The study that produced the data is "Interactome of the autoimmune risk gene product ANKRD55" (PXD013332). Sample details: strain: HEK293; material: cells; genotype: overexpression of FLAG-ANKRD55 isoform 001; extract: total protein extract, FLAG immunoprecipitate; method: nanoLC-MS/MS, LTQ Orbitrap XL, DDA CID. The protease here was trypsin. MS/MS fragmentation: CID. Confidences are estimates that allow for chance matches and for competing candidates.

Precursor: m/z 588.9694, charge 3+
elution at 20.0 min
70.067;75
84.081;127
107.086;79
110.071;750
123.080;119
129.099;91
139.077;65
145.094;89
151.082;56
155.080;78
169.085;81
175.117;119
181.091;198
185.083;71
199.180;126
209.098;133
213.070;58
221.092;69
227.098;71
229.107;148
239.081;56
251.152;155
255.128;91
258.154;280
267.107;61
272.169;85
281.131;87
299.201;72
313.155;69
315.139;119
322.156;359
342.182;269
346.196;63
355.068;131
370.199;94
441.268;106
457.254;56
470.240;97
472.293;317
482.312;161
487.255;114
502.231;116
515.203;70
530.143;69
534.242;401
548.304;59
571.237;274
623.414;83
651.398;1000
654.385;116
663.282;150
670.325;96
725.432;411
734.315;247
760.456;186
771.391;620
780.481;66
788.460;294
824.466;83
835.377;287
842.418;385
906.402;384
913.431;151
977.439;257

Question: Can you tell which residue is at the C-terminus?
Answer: Arginine, symbol R.

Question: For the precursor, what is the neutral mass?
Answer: Evaluating 3 × (m/z − 1.00728) gives 1763.886 Da.

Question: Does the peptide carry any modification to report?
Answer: Yes, as follows: oxidation on M15.

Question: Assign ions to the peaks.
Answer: y1 +R 175.117; y2 +M(+15.99) 322.156; y4 +PD 534.242; y5 +E 663.282; y6 +A 734.315; y7 +T 835.377; y8 +A 906.402; y9 +A 977.439; b4 441.268; b6 +PL 651.398; b7 +H 788.460; y4-CH4SO 470.240; b9-NH3^2 457.254; P immonium 70.067; H immonium 110.071

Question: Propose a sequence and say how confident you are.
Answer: NGRLPLHAATAEPDM(+15.99)R
Reliability: very high

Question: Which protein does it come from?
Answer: Ankyrin repeat domain-containing protein 55 (ANKRD55, Q3KP44), residues 126 to 141.